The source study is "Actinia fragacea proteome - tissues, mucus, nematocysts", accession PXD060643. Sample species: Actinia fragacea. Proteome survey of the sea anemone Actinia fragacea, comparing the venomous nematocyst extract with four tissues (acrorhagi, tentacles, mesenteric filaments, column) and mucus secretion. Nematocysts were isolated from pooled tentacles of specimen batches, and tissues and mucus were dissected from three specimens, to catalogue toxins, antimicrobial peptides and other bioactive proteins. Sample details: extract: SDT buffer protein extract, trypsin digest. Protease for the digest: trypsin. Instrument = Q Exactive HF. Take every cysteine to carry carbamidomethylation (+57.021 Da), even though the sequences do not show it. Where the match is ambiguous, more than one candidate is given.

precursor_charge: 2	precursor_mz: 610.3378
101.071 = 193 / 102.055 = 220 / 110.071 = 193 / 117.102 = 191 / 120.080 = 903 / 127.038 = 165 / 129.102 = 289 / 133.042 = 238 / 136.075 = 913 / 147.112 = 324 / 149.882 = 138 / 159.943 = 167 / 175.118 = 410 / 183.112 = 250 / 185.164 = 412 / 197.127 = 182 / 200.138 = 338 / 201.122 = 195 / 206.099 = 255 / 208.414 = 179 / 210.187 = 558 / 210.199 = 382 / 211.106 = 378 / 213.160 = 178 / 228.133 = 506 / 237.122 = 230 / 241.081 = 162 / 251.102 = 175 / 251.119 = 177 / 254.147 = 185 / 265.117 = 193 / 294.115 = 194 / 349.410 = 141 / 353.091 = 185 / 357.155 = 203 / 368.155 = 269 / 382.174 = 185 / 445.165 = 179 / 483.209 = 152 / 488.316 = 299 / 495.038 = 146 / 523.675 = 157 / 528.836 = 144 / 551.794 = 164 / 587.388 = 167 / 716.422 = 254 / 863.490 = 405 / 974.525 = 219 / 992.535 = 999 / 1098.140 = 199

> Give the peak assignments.
immonium Q: 101.071
immonium E: 102.055
immonium F: 120.080
y1: 175.118
a2: 200.138
b2-NH3: 211.106
b2: 228.133
y4: 488.316
y9-H2O^2: 551.794
y5: 587.388
y6: 716.422
y7: 863.490
y8-H2O: 974.525
y8: 992.535

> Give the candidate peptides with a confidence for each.
VQEFEVLLSR (prob. 99%)

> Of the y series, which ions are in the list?
y1, y4, y5, y6, y7 and y8.